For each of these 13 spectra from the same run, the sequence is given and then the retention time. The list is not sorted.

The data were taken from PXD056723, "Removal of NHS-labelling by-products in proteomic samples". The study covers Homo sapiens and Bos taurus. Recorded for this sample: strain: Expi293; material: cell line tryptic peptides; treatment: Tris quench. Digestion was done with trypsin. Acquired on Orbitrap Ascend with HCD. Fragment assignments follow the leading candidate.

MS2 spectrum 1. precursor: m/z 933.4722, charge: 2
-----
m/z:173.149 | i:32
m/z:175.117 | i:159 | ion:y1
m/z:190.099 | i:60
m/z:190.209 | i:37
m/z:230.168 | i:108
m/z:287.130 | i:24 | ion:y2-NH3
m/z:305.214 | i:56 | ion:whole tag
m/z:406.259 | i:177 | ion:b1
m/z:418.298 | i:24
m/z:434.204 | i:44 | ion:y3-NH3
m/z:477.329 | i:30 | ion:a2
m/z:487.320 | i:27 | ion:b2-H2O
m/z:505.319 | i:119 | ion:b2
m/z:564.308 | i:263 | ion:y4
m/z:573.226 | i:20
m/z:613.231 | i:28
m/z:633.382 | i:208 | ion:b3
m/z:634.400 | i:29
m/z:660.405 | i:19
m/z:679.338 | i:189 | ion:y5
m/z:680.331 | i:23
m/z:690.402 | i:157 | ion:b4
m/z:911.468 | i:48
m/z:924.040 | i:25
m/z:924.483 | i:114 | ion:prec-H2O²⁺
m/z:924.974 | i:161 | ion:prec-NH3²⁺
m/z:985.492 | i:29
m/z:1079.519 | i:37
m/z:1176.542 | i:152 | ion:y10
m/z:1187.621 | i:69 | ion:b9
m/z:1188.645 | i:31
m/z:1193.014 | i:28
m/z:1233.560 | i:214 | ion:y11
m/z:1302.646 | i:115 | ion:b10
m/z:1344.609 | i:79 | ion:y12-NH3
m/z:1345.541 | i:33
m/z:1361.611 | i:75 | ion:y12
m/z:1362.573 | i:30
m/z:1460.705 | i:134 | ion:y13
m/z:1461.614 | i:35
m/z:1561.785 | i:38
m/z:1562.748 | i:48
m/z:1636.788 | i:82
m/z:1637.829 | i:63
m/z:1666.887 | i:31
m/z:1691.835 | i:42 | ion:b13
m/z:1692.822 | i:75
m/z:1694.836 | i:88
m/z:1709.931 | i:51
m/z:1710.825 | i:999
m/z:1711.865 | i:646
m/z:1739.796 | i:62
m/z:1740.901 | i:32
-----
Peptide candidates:
  [TMTpro]-TVQGPPTSDDIFER - 99%
Eluted at 51.6 min

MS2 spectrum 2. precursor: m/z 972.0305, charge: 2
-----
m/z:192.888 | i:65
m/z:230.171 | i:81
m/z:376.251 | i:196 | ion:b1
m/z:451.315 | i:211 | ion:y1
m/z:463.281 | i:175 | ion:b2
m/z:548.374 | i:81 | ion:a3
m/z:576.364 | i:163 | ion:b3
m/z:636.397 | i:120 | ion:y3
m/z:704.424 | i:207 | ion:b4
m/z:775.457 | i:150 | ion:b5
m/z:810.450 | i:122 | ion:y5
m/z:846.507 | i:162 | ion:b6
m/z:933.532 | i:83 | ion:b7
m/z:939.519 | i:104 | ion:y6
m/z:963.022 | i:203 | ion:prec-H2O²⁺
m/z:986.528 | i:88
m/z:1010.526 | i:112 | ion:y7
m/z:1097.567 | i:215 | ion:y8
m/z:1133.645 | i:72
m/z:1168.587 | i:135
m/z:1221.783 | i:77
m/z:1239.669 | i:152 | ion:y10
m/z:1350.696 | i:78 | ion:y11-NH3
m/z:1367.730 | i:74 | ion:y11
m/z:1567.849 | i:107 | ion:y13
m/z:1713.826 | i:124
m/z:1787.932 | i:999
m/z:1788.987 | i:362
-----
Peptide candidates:
  [TMTpro]-ASIQAASAESSGQK[TMTpro] - 99%
Eluted at 36.7 min

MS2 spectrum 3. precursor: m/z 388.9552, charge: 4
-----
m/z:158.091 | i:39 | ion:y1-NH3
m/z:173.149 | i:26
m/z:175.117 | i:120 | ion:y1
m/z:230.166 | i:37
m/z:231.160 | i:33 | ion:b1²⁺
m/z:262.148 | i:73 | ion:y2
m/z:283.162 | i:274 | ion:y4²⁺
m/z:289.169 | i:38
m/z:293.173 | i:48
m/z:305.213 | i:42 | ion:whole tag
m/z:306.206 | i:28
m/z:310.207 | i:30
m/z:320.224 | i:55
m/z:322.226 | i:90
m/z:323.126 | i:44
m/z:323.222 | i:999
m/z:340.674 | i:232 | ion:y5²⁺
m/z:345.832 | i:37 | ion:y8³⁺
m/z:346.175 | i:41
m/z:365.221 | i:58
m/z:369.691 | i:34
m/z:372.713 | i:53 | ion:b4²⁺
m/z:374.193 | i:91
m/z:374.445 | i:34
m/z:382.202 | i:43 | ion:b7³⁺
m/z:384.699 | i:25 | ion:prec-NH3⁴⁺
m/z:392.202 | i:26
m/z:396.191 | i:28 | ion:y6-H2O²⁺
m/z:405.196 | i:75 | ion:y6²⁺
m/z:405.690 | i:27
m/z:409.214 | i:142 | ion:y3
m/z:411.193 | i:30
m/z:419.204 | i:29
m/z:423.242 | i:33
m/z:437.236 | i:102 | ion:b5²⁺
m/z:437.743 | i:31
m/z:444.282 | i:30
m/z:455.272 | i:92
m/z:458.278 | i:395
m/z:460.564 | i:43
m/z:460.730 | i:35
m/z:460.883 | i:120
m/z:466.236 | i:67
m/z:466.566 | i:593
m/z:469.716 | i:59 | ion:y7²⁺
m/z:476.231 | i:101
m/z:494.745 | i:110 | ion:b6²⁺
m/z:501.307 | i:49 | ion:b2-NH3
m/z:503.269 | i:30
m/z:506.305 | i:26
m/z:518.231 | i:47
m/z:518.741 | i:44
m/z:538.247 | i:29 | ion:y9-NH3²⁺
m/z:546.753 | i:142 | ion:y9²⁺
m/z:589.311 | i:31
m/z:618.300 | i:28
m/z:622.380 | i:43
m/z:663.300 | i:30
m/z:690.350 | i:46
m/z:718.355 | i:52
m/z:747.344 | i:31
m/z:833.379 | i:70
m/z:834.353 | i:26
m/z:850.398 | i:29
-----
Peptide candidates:
  [TMTpro]-RGPEEDRFSR - 99%
Eluted at 25.1 min

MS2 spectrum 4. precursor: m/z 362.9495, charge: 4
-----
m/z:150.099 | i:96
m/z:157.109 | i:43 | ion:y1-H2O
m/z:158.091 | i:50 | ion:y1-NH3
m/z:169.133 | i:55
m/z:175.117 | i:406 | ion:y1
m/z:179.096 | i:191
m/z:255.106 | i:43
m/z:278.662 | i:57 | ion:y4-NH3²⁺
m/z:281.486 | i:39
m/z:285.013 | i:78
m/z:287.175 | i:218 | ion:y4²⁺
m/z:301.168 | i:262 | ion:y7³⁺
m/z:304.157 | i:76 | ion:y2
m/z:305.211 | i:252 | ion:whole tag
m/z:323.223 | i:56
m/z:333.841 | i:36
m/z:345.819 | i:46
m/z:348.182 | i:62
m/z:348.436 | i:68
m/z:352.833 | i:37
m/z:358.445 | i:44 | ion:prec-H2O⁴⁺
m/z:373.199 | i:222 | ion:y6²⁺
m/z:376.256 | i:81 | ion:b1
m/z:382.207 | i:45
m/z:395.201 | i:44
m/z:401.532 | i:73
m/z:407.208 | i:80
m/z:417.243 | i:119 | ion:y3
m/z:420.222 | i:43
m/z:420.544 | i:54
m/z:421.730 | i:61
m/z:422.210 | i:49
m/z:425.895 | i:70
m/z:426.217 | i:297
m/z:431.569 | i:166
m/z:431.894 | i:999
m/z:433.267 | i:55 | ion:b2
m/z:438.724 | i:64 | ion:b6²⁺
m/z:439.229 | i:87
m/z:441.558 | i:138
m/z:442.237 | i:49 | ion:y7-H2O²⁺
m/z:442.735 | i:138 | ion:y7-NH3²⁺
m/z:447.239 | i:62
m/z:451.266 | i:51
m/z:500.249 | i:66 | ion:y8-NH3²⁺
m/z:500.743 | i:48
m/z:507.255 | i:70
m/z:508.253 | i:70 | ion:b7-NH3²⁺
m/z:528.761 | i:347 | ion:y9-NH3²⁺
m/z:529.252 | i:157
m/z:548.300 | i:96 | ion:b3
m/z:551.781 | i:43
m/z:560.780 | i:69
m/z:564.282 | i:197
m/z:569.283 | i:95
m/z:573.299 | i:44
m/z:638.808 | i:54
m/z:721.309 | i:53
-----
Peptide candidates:
  [TMTpro]-AGDRGDRLER - 99%
Eluted at 23.0 min

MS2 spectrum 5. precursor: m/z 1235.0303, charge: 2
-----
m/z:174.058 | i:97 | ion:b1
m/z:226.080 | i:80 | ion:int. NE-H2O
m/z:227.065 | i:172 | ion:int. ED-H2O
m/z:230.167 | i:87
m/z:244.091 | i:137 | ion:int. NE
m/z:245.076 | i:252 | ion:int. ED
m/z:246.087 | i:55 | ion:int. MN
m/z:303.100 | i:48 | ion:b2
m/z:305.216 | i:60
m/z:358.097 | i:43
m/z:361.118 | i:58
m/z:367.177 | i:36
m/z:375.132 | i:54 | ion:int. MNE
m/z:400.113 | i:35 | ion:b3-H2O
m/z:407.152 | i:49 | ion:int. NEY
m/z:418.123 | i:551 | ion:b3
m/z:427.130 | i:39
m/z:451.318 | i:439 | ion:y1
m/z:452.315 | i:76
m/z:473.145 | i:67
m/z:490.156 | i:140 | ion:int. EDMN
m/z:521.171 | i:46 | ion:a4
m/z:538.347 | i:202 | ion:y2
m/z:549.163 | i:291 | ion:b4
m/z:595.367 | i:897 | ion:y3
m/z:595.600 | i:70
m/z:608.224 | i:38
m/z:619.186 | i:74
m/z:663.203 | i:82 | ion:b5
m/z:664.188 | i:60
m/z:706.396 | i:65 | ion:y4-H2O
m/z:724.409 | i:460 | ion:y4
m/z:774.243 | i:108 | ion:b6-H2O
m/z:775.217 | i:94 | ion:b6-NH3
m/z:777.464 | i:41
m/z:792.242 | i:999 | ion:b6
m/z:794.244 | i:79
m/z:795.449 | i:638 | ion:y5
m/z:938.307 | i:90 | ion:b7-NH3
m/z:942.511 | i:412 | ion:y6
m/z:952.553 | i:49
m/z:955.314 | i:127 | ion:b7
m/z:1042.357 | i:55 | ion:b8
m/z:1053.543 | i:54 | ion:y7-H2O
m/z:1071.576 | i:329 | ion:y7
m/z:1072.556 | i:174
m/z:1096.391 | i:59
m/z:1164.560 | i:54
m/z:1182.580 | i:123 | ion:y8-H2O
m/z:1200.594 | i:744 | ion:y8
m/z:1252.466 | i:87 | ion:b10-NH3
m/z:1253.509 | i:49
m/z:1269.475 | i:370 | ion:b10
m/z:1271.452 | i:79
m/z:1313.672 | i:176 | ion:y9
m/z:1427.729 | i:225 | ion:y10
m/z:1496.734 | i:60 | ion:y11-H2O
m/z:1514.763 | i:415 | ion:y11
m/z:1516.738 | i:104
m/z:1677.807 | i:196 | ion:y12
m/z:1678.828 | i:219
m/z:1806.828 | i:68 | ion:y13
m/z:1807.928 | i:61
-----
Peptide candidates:
  [Acetyl]-MEDMNEYSNIEEFAEGSK[TMTpro] - 99%
Eluted at 74.0 min

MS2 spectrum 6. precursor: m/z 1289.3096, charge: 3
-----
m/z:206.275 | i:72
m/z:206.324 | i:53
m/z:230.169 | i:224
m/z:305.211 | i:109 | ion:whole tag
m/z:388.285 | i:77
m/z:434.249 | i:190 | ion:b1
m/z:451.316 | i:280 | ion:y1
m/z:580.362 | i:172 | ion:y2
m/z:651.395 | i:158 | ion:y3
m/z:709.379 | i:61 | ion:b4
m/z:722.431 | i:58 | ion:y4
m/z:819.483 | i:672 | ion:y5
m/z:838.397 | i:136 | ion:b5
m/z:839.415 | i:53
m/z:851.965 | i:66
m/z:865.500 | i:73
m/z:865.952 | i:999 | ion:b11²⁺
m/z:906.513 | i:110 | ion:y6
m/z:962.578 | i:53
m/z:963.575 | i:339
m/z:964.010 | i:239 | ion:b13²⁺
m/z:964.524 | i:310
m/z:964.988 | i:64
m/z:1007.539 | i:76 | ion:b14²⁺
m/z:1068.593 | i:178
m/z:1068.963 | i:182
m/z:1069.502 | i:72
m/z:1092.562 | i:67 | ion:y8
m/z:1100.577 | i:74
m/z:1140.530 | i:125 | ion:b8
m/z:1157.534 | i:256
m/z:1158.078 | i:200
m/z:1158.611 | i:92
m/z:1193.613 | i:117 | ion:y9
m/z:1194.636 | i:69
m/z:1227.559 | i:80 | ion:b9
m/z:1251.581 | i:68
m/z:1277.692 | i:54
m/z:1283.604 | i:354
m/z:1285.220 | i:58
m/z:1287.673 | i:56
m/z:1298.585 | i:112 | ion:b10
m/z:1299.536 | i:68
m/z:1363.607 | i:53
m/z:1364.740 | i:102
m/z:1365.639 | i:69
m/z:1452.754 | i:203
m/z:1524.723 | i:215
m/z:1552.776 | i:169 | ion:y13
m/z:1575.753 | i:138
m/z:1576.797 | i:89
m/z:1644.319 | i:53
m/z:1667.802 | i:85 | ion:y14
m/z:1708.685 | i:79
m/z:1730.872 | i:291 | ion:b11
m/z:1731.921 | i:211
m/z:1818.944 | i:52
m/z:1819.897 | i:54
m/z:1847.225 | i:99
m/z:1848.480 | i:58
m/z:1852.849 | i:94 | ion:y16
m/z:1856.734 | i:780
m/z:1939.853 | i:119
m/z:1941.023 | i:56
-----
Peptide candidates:
  [TMTpro]-ESSTESSQSAK[TMTpro]PVSGQDTSGNTEGSPAAEK[TMTpro] - 99%
Eluted at 33.4 min

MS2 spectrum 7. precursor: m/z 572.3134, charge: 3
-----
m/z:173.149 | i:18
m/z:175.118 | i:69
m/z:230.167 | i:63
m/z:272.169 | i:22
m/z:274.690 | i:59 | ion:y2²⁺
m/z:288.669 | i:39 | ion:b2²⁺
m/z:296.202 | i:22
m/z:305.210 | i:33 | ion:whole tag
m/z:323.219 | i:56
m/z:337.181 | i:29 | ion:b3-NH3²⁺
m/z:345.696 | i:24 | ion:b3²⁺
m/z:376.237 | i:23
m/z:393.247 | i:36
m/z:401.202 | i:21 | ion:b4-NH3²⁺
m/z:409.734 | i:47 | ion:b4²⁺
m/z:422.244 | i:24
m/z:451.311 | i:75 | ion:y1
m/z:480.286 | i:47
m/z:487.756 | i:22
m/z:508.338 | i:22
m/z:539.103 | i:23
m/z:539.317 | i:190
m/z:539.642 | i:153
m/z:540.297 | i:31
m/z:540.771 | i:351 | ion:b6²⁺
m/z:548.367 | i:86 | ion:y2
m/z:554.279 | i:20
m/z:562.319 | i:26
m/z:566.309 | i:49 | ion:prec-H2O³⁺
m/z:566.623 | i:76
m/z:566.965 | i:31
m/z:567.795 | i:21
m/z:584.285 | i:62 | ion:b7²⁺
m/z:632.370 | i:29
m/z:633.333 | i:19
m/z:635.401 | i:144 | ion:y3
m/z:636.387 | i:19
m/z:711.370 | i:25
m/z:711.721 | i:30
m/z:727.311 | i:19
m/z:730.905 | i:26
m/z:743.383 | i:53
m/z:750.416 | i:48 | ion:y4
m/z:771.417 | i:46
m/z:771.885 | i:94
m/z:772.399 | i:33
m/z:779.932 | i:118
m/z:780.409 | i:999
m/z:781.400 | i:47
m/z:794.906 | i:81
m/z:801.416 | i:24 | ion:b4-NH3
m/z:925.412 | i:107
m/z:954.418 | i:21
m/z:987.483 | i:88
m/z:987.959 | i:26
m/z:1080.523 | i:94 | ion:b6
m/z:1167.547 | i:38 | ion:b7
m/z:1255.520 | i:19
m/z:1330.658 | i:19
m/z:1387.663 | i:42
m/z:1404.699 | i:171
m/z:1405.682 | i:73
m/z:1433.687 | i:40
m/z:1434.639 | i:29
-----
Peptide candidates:
  [TMTpro]-RDNQFDSPK[TMTpro] - 95%
Eluted at 32.8 min

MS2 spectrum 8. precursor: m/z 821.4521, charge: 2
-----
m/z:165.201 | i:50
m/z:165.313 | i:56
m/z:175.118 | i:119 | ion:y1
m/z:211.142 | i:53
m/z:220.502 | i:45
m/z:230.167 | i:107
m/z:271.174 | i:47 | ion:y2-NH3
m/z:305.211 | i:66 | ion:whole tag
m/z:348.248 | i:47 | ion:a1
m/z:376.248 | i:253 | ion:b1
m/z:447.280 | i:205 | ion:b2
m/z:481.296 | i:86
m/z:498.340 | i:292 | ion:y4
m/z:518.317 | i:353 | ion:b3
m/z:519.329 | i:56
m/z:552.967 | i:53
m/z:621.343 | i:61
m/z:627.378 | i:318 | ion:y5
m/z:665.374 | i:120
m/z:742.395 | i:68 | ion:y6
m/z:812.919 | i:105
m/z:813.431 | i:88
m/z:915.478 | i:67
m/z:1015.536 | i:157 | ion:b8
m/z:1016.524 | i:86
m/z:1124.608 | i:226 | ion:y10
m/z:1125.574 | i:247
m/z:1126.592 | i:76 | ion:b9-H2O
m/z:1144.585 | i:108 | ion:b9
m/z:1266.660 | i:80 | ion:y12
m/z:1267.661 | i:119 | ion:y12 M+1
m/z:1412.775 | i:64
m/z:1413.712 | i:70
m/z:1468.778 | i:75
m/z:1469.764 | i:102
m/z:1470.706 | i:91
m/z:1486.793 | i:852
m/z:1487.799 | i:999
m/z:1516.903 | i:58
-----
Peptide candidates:
  [TMTpro]-AAAPGVEDEPLLR - 99%
Eluted at 52.0 min

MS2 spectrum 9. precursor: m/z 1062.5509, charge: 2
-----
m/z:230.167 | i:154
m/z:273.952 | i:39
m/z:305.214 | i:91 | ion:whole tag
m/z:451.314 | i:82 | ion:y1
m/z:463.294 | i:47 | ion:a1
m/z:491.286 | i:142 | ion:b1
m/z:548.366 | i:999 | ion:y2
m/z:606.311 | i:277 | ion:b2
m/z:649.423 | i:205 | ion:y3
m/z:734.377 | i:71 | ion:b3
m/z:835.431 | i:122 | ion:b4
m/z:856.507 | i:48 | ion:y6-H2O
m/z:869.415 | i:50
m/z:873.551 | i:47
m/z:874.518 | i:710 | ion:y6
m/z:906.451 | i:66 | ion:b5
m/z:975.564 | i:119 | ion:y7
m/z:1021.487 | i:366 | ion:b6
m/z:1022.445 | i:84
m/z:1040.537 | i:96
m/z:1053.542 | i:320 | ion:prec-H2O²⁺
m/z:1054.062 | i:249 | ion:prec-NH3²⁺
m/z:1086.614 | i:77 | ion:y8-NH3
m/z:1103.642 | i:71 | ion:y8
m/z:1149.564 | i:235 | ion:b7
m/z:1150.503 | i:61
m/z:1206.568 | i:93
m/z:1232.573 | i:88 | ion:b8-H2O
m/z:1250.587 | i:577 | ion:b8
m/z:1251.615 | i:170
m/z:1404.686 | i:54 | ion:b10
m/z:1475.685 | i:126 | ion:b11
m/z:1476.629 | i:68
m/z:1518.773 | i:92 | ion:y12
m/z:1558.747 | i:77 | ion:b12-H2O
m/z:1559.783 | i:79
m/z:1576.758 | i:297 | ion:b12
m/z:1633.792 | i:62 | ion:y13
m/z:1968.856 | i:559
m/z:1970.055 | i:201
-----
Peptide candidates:
  [TMTpro]-WDQTADQTPGATPK[TMTpro] - 99%
Eluted at 44.4 min

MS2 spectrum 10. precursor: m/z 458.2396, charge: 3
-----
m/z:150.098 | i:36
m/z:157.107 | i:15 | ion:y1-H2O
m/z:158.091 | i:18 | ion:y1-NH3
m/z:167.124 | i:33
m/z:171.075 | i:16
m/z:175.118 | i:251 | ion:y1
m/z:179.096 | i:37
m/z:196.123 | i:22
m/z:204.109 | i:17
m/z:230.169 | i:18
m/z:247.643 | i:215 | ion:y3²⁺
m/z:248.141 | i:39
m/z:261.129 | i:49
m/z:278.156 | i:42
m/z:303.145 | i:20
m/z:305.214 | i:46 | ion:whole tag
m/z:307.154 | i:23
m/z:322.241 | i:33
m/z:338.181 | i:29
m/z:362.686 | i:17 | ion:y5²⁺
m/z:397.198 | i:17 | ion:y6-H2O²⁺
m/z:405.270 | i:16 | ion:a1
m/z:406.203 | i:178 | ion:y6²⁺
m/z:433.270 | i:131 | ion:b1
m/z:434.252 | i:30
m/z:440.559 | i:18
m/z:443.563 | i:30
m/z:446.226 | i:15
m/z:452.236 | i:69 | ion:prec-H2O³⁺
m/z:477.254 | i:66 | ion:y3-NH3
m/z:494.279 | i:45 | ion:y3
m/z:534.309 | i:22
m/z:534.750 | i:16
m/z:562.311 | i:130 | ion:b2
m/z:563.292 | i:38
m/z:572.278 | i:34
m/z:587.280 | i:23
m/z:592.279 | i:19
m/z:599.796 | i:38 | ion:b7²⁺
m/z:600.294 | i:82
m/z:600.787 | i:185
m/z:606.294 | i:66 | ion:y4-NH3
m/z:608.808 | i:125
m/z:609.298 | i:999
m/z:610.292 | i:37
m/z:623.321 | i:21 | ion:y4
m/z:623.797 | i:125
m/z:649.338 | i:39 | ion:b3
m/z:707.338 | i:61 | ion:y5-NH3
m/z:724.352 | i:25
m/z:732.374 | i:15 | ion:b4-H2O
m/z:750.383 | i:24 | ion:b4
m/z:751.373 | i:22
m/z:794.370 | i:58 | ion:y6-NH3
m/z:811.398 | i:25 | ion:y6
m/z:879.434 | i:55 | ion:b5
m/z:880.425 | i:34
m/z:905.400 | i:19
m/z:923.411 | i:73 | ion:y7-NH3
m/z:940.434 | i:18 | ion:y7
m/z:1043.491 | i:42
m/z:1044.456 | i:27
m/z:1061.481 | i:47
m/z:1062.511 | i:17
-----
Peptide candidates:
  [TMTpro]-QESTEYRR - 99%
Eluted at 22.9 min

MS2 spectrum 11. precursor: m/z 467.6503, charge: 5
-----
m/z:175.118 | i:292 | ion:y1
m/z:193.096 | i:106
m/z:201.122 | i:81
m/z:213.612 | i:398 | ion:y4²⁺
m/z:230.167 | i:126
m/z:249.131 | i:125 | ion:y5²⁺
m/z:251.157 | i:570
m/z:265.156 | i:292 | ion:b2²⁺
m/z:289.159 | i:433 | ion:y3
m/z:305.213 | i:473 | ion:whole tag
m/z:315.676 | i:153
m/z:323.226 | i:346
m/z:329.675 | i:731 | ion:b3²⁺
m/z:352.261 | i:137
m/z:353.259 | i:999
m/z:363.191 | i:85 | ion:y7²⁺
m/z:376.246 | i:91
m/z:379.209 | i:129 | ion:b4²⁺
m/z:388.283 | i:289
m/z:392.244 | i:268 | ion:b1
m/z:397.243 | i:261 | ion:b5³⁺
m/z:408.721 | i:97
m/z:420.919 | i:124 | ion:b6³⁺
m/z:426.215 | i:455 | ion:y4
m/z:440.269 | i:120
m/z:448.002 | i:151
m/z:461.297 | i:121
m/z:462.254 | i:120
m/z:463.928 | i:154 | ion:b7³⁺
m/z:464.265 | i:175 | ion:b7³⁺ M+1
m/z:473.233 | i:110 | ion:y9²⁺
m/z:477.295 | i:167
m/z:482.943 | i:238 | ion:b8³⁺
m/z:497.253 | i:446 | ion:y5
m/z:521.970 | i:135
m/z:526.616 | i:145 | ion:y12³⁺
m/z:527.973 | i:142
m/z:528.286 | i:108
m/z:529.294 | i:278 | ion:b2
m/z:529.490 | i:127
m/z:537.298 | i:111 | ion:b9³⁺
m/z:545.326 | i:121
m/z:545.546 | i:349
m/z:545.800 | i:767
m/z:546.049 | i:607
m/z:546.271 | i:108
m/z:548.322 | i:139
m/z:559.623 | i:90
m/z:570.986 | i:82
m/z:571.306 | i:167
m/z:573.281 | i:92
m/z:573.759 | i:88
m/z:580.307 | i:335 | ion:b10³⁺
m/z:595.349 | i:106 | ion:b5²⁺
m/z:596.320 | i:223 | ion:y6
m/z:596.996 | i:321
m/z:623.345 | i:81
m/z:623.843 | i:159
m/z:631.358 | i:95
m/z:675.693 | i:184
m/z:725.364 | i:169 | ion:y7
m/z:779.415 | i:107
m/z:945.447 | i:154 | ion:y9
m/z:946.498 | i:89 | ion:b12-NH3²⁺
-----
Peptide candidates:
  [TMTpro]-SHEVK[TMTpro]AEGYEVAHGGR - 99%
Eluted at 31.6 min

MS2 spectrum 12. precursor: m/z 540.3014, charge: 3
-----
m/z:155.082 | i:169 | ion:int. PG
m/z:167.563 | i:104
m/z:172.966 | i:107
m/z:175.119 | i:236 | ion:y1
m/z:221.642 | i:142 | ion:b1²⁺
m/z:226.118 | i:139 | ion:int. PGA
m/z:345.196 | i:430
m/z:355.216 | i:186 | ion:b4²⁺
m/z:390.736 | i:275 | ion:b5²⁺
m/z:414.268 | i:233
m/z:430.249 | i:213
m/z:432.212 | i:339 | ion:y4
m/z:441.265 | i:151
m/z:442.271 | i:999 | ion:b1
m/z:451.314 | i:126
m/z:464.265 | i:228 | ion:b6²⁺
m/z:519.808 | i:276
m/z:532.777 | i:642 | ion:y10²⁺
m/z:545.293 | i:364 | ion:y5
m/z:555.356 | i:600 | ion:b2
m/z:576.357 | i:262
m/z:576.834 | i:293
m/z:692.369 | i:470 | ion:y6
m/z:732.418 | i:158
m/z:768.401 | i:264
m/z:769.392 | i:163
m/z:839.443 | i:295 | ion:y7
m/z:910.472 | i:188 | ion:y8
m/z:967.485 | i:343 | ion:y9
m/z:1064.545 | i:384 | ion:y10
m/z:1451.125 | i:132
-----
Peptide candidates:
  [TMTpro]-HLPGAFFLGAER - 99%
Eluted at 62.5 min

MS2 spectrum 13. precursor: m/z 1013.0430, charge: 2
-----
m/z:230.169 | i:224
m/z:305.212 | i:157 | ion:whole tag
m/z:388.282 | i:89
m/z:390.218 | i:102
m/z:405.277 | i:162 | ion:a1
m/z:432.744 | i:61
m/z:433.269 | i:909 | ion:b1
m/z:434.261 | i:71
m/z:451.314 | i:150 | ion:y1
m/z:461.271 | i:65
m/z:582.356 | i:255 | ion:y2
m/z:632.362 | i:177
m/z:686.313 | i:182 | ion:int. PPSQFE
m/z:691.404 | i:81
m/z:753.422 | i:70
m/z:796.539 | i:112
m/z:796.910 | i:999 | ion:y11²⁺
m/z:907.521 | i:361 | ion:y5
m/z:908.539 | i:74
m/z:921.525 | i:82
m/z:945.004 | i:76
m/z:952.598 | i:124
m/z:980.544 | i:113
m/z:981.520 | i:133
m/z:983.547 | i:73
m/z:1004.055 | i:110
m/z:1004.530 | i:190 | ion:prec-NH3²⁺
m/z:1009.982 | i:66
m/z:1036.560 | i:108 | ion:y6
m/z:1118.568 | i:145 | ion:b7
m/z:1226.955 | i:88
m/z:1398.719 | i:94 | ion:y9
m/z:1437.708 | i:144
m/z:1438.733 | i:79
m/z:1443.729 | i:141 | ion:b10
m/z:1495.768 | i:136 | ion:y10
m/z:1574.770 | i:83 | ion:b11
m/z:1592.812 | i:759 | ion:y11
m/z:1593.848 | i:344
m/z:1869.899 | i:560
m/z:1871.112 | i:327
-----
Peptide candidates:
  [TMTpro]-QPPSQFEPLDMK[TMTpro] - 99%
Eluted at 60.4 min